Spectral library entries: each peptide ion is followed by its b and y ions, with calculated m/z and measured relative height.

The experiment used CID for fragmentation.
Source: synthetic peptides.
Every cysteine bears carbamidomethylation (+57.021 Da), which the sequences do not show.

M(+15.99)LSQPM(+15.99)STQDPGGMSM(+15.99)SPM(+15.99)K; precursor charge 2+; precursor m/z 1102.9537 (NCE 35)
391.201 : 5 (y3)
476.217 : 3 (b4)
478.233 : 4 (y4)
585.235 : 2 (y11(2+))
712.300 : 6 (y6)
720.305 : 3 (b6)
807.338 : 1 (b7)
843.341 : 3 (y7)
865.349 : 36 (y16(2+))
900.362 : 4 (y8)
908.385 : 4 (b8)
929.378 : 9 (y17(2+))
957.384 : 3 (y9)
972.894 : 14 (y18(2+))
1036.444 : 12 (b9)
1054.437 : 100 (y10)
1151.471 : 46 (b10)
1169.464 : 14 (y11)
1297.522 : 7 (y12)
1362.566 : 3 (b13)
1398.570 : 5 (y13)
1485.602 : 7 (y14)
1493.607 : 2 (b14)
1727.674 : 3 (b16)
1729.690 : 33 (y16)
1814.706 : 3 (b17)

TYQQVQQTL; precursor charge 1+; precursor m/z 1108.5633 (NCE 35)
361.208 : 1 (y3)
393.177 : 2 (b3)
489.267 : 12 (y4)
521.235 : 12 (b4)
588.335 : 6 (y5)
620.304 : 45 (b5)
716.394 : 9 (y6)
748.362 : 33 (b6)
844.452 : 19 (y7)
876.421 : 70 (b7)
977.469 : 100 (b8)

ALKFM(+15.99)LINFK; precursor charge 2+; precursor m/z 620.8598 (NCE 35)
294.181 : 6 (y2)
313.223 : 3 (b3)
391.217 : 4 (y6(2+))
408.224 : 20 (y3)
460.292 : 12 (b4)
521.308 : 11 (y4)
528.799 : 100 (y8(2+))
547.807 : 2 (b9(2+))
585.341 : 16 (y9(2+))
607.327 : 4 (b5)
634.392 : 9 (y5)
720.411 : 6 (b6)
781.428 : 21 (y6)
833.495 : 17 (b7)
928.496 : 62 (y7)
947.538 : 7 (b8)
1056.591 : 11 (y8)
1094.607 : 6 (b9)

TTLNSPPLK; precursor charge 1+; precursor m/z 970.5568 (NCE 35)
357.250 : 8 (y3)
454.302 : 100 (y4)
517.262 : 1 (b5)
541.334 : 23 (y5)
614.314 : 2 (b6)
655.377 : 11 (y6)
768.461 : 12 (y7)
824.451 : 9 (b8)
869.509 : 2 (y8)

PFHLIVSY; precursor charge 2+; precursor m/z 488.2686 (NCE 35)
182.081 : 41 (y1)
269.113 : 83 (y2)
304.681 : 2 (b5(2+))
354.216 : 7 (b6(2+))
368.182 : 21 (y3)
382.187 : 8 (b3)
397.732 : 19 (b7(2+))
481.266 : 4 (y4)
495.271 : 12 (b4)
594.350 : 3 (y5)
608.355 : 50 (b5)
707.424 : 100 (b6)
794.456 : 40 (b7)

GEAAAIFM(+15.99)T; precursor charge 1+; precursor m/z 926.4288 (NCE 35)
267.101 : 1 (y2)
329.146 : 1 (b4)
400.183 : 10 (b5)
414.169 : 29 (y3)
513.267 : 50 (b6)
527.253 : 18 (y4)
598.291 : 14 (y5)
660.335 : 57 (b7)
669.328 : 12 (y6)
740.365 : 15 (y7)
807.371 : 100 (b8)

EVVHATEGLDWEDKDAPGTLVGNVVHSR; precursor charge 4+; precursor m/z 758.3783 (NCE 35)
229.118 : 2 (b2)
233.126 : 2 (b4(2+))
237.801 : 2 (y6(3+))
249.643 : 1 (y4(2+))
262.151 : 5 (y2)
299.177 : 2 (y5(2+))
319.169 : 2 (b6(2+))
327.526 : 1 (y9(3+))
328.187 : 1 (b3)
356.198 : 7 (y6(2+))
380.216 : 2 (y11(3+))
383.690 : 2 (b7(2+))
384.709 : 12 (y7(2+))
399.210 : 24 (y3)
412.201 : 3 (b8(2+))
434.243 : 10 (y8(2+))
436.246 : 2 (y13(3+))
465.246 : 11 (b4)
468.743 : 3 (b9(2+))
474.588 : 1 (y14(3+))
490.785 : 7 (y9(2+))
498.278 : 68 (y4)
517.286 : 27 (y15(3+))
526.256 : 5 (b10(2+))
536.283 : 9 (b5)
537.255 : 3 (b14(3+))
541.309 : 5 (y10(2+))
555.629 : 14 (y16(3+))
569.820 : 12 (y11(2+))
575.597 : 3 (b15(3+))
597.347 : 15 (y5)
598.643 : 7 (y17(3+))
599.276 : 8 (b16(3+))
618.346 : 29 (y12(2+))
619.296 : 17 (b11(2+))
637.330 : 8 (b6)
650.634 : 34 (b18(3+))
653.865 : 21 (y13(2+))
660.669 : 92 (y18(3+))
683.817 : 26 (b12(2+))
684.317 : 17 (b19(3+))
699.012 : 10 (y19(3+))
711.390 : 63 (y6)
722.011 : 16 (b20(3+))
736.706 : 27 (y20(3+))
741.331 : 28 (b13(2+))
766.373 : 5 (b7)
768.411 : 90 (y7)
774.041 : 3 (b22(3+))
775.426 : 20 (y15(2+))
798.728 : 17 (y22(3+))
805.378 : 12 (b14(2+))
812.056 : 11 (b23(3+))
823.394 : 3 (b8)
832.939 : 62 (y16(2+))
845.078 : 51 (b24(3+))
856.089 : 100 (y24(3+))
862.892 : 5 (b15(2+))
867.480 : 42 (y8)
878.101 : 17 (b25(3+))
897.461 : 12 (y17(2+))
898.410 : 51 (b16(2+))
901.776 : 74 (y25(3+))
923.787 : 28 (b26(3+))
934.798 : 25 (y26(3+))
936.479 : 21 (b9)
946.937 : 10 (b17(2+))
952.798 : 4 (b27(3+))
967.821 : 3 (y27(3+))
975.447 : 25 (b18(2+))
980.564 : 9 (y9)
990.500 : 12 (y18(2+))
1025.971 : 47 (b19(2+))
1048.014 : 5 (y19(2+))
1051.505 : 33 (b10)
1081.611 : 3 (y10)
1082.513 : 34 (b20(2+))
1104.556 : 2 (y20(2+))
1132.047 : 9 (b21(2+))
1133.067 : 9 (y21(2+))
1160.558 : 7 (b22(2+))
1217.580 : 16 (b23(2+))
1235.686 : 2 (y12)
1237.585 : 2 (b11)
1248.112 : 5 (y23(2+))
1267.114 : 1 (b24(2+))
1283.630 : 2 (y24(2+))
1316.648 : 2 (b25(2+))
1352.160 : 2 (y25(2+))
1366.627 : 7 (b12)
1481.654 : 4 (b13)

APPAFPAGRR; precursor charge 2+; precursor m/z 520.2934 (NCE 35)
169.097 : 11 (b2)
175.119 : 24 (y1)
266.150 : 11 (b3)
278.669 : 4 (y5(2+))
331.220 : 2 (y2)
337.187 : 14 (b4)
352.204 : 8 (y6(2+))
387.722 : 6 (y7(2+))
388.242 : 6 (y3)
433.238 : 4 (b9(2+))
436.248 : 62 (y8(2+))
459.279 : 4 (y4)
484.255 : 100 (b5)
556.331 : 54 (y5)
581.308 : 3 (b6)
652.345 : 4 (b7)
703.400 : 13 (y6)
709.367 : 4 (b8)
774.437 : 16 (y7)
865.468 : 18 (b9)
871.490 : 37 (y8)

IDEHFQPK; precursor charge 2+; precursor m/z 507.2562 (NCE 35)
147.113 : 1 (y1)
229.118 : 17 (b2)
244.166 : 51 (y2)
328.679 : 27 (y5(2+))
358.161 : 6 (b3)
372.224 : 14 (y3)
385.677 : 3 (b6(2+))
393.201 : 100 (y6(2+))
450.714 : 100 (y7(2+))
495.220 : 19 (b4)
519.293 : 50 (y4)
642.288 : 17 (b5)
656.352 : 39 (y5)
770.347 : 49 (b6)
785.394 : 31 (y6)
867.400 : 3 (b7)
900.421 : 19 (y7)

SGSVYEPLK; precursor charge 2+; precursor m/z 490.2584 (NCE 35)
145.061 : 2 (b2)
147.113 : 2 (y1)
232.093 : 11 (b3)
331.161 : 14 (b4)
357.250 : 13 (y3)
418.232 : 23 (y7(2+))
446.742 : 2 (y8(2+))
623.267 : 5 (b6)
649.356 : 100 (y5)
748.424 : 23 (y6)
833.404 : 7 (b8)
835.456 : 16 (y7)
892.477 : 1 (y8)

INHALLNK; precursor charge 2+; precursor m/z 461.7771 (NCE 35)
147.113 : 5 (y1)
228.134 : 18 (b2)
244.166 : 4 (y4(2+))
261.156 : 12 (y2)
275.161 : 2 (b5(2+))
279.684 : 2 (y5(2+))
348.214 : 100 (y6(2+))
365.193 : 22 (b3)
374.240 : 12 (y3)
388.724 : 2 (b7(2+))
405.235 : 54 (y7(2+))
436.230 : 14 (b4)
487.324 : 16 (y4)
549.314 : 18 (b5)
558.361 : 42 (y5)
662.398 : 16 (b6)
695.420 : 61 (y6)
776.441 : 11 (b7)
809.463 : 5 (y7)

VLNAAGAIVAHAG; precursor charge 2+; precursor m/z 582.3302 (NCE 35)
213.160 : 10 (b2)
284.135 : 18 (y3)
319.685 : 3 (y7(2+))
327.203 : 14 (b3)
348.195 : 1 (y8(2+))
355.172 : 22 (y4)
383.714 : 1 (y9(2+))
398.240 : 20 (b4)
419.233 : 2 (y10(2+))
454.241 : 62 (y5)
469.277 : 50 (b5)
476.254 : 9 (y11(2+))
509.296 : 71 (b11(2+))
526.298 : 16 (b6)
532.796 : 12 (y12(2+))
544.814 : 69 (b12(2+))
567.325 : 39 (y6)
597.336 : 9 (b7)
638.362 : 19 (y7)
695.383 : 100 (y8)
710.420 : 22 (b8)
766.421 : 57 (y9)
809.488 : 17 (b9)
837.458 : 19 (y10)
880.525 : 18 (b10)
951.501 : 43 (y11)
1017.584 : 8 (b11)
1064.585 : 1 (y12)